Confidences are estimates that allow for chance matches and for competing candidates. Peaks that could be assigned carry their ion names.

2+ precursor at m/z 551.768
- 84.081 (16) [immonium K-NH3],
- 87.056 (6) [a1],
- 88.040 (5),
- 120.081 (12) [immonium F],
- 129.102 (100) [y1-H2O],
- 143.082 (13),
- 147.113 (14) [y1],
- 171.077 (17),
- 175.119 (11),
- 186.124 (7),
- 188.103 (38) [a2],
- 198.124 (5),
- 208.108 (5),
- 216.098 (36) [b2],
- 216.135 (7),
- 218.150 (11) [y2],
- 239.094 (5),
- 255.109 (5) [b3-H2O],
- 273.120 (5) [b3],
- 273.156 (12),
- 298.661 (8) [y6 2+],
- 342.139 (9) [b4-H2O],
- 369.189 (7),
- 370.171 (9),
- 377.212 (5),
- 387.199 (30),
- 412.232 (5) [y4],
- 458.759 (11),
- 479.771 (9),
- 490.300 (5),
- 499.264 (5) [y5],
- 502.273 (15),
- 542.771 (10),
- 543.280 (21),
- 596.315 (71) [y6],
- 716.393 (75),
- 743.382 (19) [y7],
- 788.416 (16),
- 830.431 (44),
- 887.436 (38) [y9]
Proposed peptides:
* NTGSFPSGHAK	near certain
Elemental formula: C47H71N15O16
Calculated monoisotopic mass: 1101.5203 Da
Share of listed intensity explained: 53%
Cleavages seen: 8 of 10
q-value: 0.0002
Residues the ladder does not order: N1-T2, G8-H9

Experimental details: The proteins were cleaved with trypsin.